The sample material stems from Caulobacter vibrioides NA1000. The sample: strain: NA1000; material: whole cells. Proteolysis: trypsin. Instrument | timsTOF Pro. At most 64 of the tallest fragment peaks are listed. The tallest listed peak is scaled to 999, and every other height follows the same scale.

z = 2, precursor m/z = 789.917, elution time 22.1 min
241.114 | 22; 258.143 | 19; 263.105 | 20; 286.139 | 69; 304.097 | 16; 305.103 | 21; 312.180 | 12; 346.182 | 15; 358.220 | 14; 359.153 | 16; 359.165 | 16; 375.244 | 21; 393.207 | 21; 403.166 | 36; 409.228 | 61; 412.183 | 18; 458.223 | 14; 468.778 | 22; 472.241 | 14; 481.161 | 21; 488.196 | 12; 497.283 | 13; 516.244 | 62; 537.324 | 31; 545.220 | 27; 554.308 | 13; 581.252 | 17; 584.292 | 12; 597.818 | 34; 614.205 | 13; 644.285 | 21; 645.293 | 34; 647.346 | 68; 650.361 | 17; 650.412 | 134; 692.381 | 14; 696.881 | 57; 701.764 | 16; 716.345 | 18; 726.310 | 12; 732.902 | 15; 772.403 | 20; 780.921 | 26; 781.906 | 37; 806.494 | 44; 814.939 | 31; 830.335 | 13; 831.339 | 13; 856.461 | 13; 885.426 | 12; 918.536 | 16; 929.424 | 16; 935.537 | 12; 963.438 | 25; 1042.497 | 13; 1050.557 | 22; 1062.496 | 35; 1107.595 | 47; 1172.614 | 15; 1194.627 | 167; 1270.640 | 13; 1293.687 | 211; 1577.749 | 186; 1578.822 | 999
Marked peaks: 312.18 = y2, 409.23 = y3, 537.32 = y4, 650.41 = y5, 806.49 = y7, 935.54 = y8, 1050.56 = y9, 1107.60 = y10, 554.31 = y10++, 1194.63 = y11, 597.82 = y11++, 1293.69 = y12, 647.35 = y12++, 696.88 = y13++, 286.14 = b3, 472.24 = b5, 644.29 = b7, 929.42 = b10, 1042.50 = b11, 258.14 = a3, 780.92 = prec-H2O++, 1578.82 = prec, 359.15 = int(VSGD)
ID: DAVVSGDEGVIKPHR (confidence 99%)
PTMs: none
Formula: C67H111N21O23
Monoisotopic mass: 1577.8162 Da
Matched intensity: 68%
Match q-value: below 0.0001
Protein: Haloacid dehalogenase superfamily, subfamily IA (CCNA_03429, A0A0H3CEW8)
Organism: Caulobacter vibrioides
Probably mixed in: DGMVIVDQHAAHER (2+), giving 304.10 = b3, 403.17 = b4, 516.24 = b5, 963.44 = y8